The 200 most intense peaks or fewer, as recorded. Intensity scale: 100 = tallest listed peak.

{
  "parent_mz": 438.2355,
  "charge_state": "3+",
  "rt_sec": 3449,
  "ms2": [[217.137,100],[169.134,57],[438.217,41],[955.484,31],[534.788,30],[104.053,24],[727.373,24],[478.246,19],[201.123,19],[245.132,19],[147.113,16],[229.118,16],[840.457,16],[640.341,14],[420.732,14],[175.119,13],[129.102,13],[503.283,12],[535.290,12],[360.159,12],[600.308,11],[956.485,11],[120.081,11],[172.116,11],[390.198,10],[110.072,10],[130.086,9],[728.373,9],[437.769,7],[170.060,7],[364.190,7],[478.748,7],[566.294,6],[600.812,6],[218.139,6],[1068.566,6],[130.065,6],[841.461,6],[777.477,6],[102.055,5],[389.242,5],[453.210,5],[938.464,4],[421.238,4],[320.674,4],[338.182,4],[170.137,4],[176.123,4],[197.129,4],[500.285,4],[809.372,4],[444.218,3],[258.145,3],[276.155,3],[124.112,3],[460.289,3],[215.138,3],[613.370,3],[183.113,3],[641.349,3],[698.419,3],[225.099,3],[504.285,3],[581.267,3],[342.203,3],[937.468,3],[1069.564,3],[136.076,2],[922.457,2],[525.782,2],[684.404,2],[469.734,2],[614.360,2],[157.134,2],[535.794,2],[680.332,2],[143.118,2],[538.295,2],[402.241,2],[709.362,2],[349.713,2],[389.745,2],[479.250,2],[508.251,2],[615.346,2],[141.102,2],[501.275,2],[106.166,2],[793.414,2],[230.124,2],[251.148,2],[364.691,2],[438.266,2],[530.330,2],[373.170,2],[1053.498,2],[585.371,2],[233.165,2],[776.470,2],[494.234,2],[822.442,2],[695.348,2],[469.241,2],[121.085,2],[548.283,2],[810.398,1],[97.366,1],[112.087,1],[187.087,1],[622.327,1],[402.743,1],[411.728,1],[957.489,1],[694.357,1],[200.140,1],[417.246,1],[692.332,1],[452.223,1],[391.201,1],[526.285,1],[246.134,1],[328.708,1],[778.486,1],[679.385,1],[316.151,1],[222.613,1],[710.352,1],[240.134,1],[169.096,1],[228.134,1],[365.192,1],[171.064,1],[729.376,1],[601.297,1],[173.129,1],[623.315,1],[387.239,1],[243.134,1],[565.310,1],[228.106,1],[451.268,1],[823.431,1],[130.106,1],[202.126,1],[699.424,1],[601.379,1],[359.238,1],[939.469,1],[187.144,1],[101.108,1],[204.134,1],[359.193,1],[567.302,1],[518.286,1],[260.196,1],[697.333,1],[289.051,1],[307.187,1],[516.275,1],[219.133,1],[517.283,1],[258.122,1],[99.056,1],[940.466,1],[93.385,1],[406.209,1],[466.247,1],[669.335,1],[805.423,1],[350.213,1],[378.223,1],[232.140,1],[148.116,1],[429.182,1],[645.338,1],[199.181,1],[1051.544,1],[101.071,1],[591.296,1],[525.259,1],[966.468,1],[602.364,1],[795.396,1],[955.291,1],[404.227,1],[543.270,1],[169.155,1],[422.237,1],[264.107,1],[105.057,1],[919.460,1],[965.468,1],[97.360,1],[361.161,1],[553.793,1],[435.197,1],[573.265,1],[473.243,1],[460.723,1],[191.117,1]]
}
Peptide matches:
#1 IMLDLSHLNEK (99%)
Modifications: none
Elemental formula: C57H97N15O18S
Calculated mass: 1311.6857 Da
Matched intensity: 66%
Bond coverage: 10 of 10
Taxon: Paracoccus denitrificans
Observed mass: 1311.685 Da
Explained peaks: 217.14: a2, 955.48: y8, 534.79: y9 2+, 104.05: imm(M), 727.37: y6, 478.25: y8 2+, 201.12: internal-LS, 245.13: b2, 147.11: y1, 229.12: internal-LD, 840.46: y7, 640.34: y5, 420.73: y7 2+, 129.10: y1-H2O, 503.28: y4, 535.29: y9 2+ M+1, 360.16: internal-MLD, 600.31: y10 2+, 956.49: y8 M+1, 390.20: y3, 110.07: imm(H), 130.09: y1-NH3, 728.37: y6 M+1, 364.19: y6 2+, 478.75: y8 2+ M+1, 600.81: y10 2+ M+1, 218.14: a2 M+1, 1068.57: y9, 841.46: y7 M+1, 102.06: imm(E), 453.21: internal-DLSH, 938.46: y8-NH3, 421.24: y7 2+ M+1, 320.67: y5 2+, 338.18: internal-LSH, 258.15: y2-H2O, 276.16: y2, 183.11: internal-LS-H2O, 641.35: y5 M+1, 225.10: internal-SH, 504.29: y4 M+1, 342.20: internal-LDL, 937.47: y8-H2O, 1069.56: y9 M+1, 525.78: y9-H2O 2+, 469.73: y8-NH3 2+, 535.79: y9 2+ M+2, 709.36: y6-H2O, 479.25: y8 2+ M+2, 230.12: internal-LD M+1, 251.15: internal-HL, 364.69: y6 2+ M+1, 373.17: y3-NH3, 494.23: internal-HLNE, 822.44: y7-H2O, 469.24: y8-H2O 2+, 187.09: y3-NH3 2+, 622.33: y5-H2O, 411.73: y7-H2O 2+, 957.49: y8 M+2, 200.14: internal-LN-CO, 452.22: internal-SHLN, 391.20: y3 M+1, 526.29: y9-H2O 2+ M+1, 246.13: b2 M+1, 316.15: internal-DLS, 710.35: y6-NH3, 228.13: internal-LN, 365.19: internal-HLN, 729.38: y6 M+2, 173.13: internal-LS-CO, 623.32: y5-NH3, 451.27: internal-LSHL, 823.43: y7-NH3, 130.11: y1-H2O M+1, 202.13: internal-LS M+1, 939.47: y8-NH3 M+1, 101.11: imm(K), 940.47: y8-NH3 M+2, 148.12: y1 M+1, 1051.54: y9-NH3, 105.06: imm(M) M+1, 361.16: internal-MLD M+1, 473.24: b4

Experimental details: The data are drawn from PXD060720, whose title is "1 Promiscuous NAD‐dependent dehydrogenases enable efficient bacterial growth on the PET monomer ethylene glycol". The sample derives from Paracoccus denitrificans SD1. Recorded for this sample: material: cells. The peptides result from digestion with trypsin. Measured on Orbitrap Exploris 480 (HCD).